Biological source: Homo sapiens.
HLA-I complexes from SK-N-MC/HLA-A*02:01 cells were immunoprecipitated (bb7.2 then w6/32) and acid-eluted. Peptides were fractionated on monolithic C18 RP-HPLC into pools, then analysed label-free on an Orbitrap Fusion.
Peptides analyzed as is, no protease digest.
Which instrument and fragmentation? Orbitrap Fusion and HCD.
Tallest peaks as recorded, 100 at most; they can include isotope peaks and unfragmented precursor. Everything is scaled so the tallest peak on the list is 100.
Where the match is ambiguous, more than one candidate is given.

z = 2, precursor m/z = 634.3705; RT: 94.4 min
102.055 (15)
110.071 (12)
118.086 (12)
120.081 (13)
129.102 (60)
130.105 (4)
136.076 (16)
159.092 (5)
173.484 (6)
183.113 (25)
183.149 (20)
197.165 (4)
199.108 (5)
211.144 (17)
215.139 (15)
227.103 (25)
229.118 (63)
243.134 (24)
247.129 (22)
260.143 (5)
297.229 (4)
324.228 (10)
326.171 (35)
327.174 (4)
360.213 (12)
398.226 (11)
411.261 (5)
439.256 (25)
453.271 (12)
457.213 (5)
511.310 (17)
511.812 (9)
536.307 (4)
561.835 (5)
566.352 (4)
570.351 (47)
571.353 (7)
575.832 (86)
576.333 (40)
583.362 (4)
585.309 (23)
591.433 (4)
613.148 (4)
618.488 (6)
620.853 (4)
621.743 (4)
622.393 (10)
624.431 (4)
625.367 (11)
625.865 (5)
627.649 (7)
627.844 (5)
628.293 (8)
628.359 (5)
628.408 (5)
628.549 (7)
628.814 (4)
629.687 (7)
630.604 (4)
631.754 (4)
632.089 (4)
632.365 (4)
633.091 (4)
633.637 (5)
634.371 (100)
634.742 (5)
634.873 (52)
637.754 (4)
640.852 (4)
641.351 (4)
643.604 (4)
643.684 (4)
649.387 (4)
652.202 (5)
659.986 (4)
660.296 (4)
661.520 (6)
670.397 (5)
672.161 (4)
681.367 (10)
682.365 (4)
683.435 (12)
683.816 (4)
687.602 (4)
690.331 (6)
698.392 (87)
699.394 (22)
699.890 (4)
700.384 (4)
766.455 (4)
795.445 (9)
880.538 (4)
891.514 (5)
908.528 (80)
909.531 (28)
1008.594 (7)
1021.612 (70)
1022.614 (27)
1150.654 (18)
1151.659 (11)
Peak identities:
118.09	y1 +V
247.13	y2 +E
360.21	y3 +L
570.35	y5 +PI
683.44	y6 +I
1008.59	y9 +PEV
260.14	b2 +KM
585.31	b5 +PEV
698.39	b6 +I
795.45	b7 +P
398.23	b7²⁺
908.53	b8 +I
1021.61	b9 +L
511.31	b9²⁺
1150.65	b10 +E
575.83	b10²⁺
229.12	y2-H2O
681.37	b6-NH3
670.40	a6
880.54	a8
625.37	prec-H2O²⁺
634.37	prec²⁺
183.15	int IP-CO
199.11	int PE-CO
211.14	int IP
215.14	int LE-CO
227.10	int PE
243.13	int LE
324.23	int IPI
326.17	int PEV
439.26	int PEVI
453.27	int PILE
457.21	int MPEV
536.31	int PEVIP
102.06	E immonium
327.17	int PEV isotope
511.81	b9²⁺ isotope
571.35	y5 isotope
576.33	b10²⁺ isotope
625.87	prec-H2O²⁺ isotope
634.87	prec²⁺ isotope
682.37	b6-NH3 isotope
699.39	b6 isotope
909.53	b8 isotope
1022.61	b9 isotope
1151.66	b10 isotope
Candidate sequences:
1) KMPEVIPILEV, probability 0.99
Explained intensity: 76%
Bond coverage: 7 of 10
Organism: Homo sapiens
Observed mass: 1266.726 Da